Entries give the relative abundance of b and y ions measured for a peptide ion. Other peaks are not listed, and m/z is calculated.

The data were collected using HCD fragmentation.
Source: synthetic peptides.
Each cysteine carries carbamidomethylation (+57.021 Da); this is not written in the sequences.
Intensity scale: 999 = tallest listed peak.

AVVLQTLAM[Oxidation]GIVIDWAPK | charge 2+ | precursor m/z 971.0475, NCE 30
147.113 109 y1
171.113 540 b2
244.166 999 y2
270.181 990 b3
315.203 297 y3
383.265 281 b4
501.282 436 y4
511.324 101 b5
612.372 132 b6
616.309 373 y5
725.456 71 b7
729.393 293 y6
796.493 33 b8
828.461 368 y7
941.545 67 y8
943.528 109 b9
998.567 391 y9
1000.550 66 b10
1145.602 229 y10
1216.639 431 y11
1329.724 161 y12
1430.771 222 y13
1558.830 73 y14

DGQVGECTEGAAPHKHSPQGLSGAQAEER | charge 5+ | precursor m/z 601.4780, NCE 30
173.056 18 b2
175.119 88 y1
252.624 66 y4(2+)
301.114 58 b3
304.162 254 y2
316.654 82 y5(2+)
352.172 20 y6(2+)
400.183 26 b4
433.204 407 y3
504.241 999 y4
610.306 26 y17(3+)
621.807 31 y12(2+)
632.300 269 y5
665.323 32 y13(2+)
676.672 90 y20(3+)
703.337 28 y6
719.686 97 y21(3+)
760.358 54 y7
767.682 165 b23(3+)
791.361 82 b24(3+)
847.390 75 y8
868.733 29 y25(3+)
914.956 25 y17(2+)
1078.993 34 b21(2+)

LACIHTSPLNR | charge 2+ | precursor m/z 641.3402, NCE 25
175.119 110 y1
185.128 63 b2
289.162 30 y2
345.159 640 b3
412.722 308 y7(2+)
458.243 136 b4
469.264 121 y8(2+)
499.299 340 y4
549.280 999 y9(2+)
584.798 313 y10(2+)
586.331 488 y5
595.302 339 b5
687.378 824 y6
696.350 260 b6
783.382 131 b7
824.437 996 y7
937.521 237 y8
1097.552 61 y9
1107.562 32 b10
1168.589 18 y10

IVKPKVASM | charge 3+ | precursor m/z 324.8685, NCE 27
150.058 999 y1
213.160 354 b2
237.090 157 y2
283.705 14 b5(2+)
316.675 22 y6(2+)
368.758 45 b7(2+)
380.723 79 y7(2+)
407.196 20 y4
412.274 86 b8(2+)
430.257 50 y8(2+)
632.344 880 y6
665.471 24 b6
760.439 19 y7
823.540 29 b8

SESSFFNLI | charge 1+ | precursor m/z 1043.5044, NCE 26
217.082 44 b2
245.186 73 y2
304.114 88 b3
359.229 63 y3
391.146 63 b4
506.297 165 y4
538.214 170 b5
653.366 60 y5
685.283 189 b6
740.398 30 y6
799.326 230 b7
827.430 29 y7
912.410 999 b8

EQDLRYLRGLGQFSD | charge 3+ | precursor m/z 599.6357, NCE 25
134.045 252 y1
221.077 525 y2
258.108 9 b2
368.145 74 y3
537.788 20 b8(2+)
622.841 30 b10(2+)
651.352 90 b11(2+)
656.344 7 y11(2+)
712.886 35 y12(2+)
715.381 917 b12(2+)
770.399 98 y13(2+)
788.915 999 b13(2+)
832.431 344 b14(2+)
834.429 11 y14(2+)
879.432 8 y8

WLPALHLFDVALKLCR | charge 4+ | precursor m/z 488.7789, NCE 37
175.119 260 y1
288.668 181 y4(2+)
300.171 95 b2
335.150 253 y2
345.210 175 y5(2+)
380.729 192 y6(2+)
430.263 208 y7(2+)
448.234 925 y3
457.924 201 y11(3+)
487.776 32 y8(2+)
519.297 34 y13(3+)
551.648 107 y14(3+)
561.310 261 y9(2+)
576.329 999 y4
617.852 248 y10(2+)
686.382 252 y11(2+)
689.413 662 y5
760.450 620 y6
778.443 56 y13(2+)
859.518 244 y7
974.545 245 y8
1121.614 473 y9
1234.698 226 y10

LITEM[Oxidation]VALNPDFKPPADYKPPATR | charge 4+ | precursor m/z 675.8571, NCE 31
175.119 120 y1
227.175 478 b2
271.158 353 y5(2+)
276.167 95 y2
328.223 98 b3
335.206 42 y6(2+)
404.884 39 y11(3+)
416.737 178 y7(2+)
444.257 139 y4
457.266 48 b4
496.605 47 y13(3+)
541.309 999 y5
558.296 74 y10(2+)
567.298 247 y15(3+)
604.301 60 b5
605.313 198 y16(3+)
606.822 938 y11(2+)
643.007 64 y17(3+)
666.686 161 y18(3+)
670.870 88 y12(2+)
699.709 98 y19(3+)
703.370 36 b6
744.404 168 y13(2+)
744.892 141 b13(2+)
748.721 155 y20(3+)
774.407 82 b7
801.917 64 y14(2+)
825.418 138 y22(3+)
832.468 121 y7
841.945 42 b15(2+)
850.444 664 y15(2+)
907.465 241 y16(2+)
947.495 50 y8
964.007 150 y17(2+)
999.526 205 y18(2+)
1115.584 68 y10
1212.637 305 y11